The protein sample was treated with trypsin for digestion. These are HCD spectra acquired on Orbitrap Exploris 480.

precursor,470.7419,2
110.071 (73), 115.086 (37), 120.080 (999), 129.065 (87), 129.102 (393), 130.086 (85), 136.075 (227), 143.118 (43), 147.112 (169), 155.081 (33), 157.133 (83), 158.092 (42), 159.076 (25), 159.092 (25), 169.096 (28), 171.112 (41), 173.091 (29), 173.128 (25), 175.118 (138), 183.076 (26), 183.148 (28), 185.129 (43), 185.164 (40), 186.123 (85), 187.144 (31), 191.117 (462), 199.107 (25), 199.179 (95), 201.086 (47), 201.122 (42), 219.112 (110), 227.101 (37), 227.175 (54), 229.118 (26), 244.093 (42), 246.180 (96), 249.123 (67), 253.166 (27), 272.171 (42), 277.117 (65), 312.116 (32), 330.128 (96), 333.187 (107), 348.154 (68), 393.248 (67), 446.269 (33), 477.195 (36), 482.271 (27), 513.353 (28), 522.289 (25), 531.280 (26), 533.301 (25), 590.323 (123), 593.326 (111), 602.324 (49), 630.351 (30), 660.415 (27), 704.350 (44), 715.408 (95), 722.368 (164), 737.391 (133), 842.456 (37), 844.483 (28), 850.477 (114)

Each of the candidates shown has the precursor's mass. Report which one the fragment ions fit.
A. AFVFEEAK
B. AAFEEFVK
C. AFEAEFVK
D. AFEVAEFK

The peptide is AFEAEFVK (C). Number of matched b and y ions: 3 for A, 4 for B, 8 for C and 5 for D.

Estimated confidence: 0.99
Interpreted peaks: 147.112 is y(1) +K, 246.180 is y(2) +V, 393.248 is y(3) +F, 522.289 is y(4) +E, 593.326 is y(5) +A, 722.368 is y(6) +E, 219.112 is b(2) +AF, 348.154 is b(3) +E, 129.102 is y(1)-H2O, 130.086 is y(1)-NH3, 191.117 is a(2), 173.091 is int(EA-CO), 183.076 is int(EA-H2O), 201.086 is int(EA), 249.123 is int(FE-CO), 277.117 is int(FE), 312.116 is int(EAE-H2O), 330.128 is int(EAE), 477.195 is int(FEAE), 120.080 is immonium F